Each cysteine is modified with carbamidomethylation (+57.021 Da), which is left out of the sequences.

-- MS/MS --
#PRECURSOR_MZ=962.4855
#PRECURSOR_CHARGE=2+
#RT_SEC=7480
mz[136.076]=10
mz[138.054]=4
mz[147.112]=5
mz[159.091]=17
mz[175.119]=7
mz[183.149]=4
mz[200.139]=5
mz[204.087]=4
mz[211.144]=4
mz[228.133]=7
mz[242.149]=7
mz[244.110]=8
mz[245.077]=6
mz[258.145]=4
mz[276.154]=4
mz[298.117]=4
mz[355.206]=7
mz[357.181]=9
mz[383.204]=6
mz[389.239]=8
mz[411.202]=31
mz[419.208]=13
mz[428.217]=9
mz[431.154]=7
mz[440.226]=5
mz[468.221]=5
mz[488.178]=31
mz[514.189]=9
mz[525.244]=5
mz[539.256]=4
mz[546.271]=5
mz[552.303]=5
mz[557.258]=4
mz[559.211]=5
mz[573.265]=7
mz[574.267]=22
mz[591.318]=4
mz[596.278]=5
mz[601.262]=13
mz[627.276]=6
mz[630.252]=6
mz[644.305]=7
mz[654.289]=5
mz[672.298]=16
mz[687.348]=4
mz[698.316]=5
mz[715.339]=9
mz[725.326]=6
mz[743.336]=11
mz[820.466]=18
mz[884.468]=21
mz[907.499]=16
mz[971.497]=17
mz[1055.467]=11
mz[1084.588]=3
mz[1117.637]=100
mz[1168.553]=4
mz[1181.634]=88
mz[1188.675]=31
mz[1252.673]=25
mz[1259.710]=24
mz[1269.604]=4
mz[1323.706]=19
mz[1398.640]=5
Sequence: DEWGLAAPISPGPLTPM(ox)R [99%]
Mods: oxidation on M17
Elemental formula: C86H134N22O26S
Theoretical neutral mass: 1922.9560 Da
Explained intensity: 69%
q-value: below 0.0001
Organism: Mus musculus
Precursor neutral mass: 1922.956 Da
Residues the ladder does not order: D1-E2, P11-T15, P16-M17
Fragment annotation: 175.119 -> y1, 419.208 -> y3, 884.468 -> y8, 971.497 -> y9, 1084.588 -> y10, 1181.634 -> y11, 591.318 -> y11++, 1252.673 -> y12, 1323.706 -> y13, 245.077 -> b2, 431.154 -> b3, 488.178 -> b4, 601.262 -> b5, 672.298 -> b6, 743.336 -> b7, 355.206 -> y3-CH4SO, 820.466 -> y8-CH4SO, 907.499 -> y9-CH4SO, 1117.637 -> y11-CH4SO, 1188.675 -> y12-CH4SO, 1259.710 -> y13-CH4SO, 654.289 -> b6-H2O, 725.326 -> b7-H2O, 573.265 -> a5, 644.305 -> a6, 715.339 -> a7, 242.149 -> internal-GLA, 159.091 -> imm(W)

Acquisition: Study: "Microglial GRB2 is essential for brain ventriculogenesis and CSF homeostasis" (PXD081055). The sample was prepared from Mus musculus. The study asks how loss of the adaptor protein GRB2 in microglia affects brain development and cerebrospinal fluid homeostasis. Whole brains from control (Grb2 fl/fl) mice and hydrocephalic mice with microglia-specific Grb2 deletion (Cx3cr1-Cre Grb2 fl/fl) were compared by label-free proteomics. The sample: material: whole brain; genotype: wild type (Grb2 fl/fl control). The digest was prepared with trypsin. Measured on Q Exactive Plus (HCD).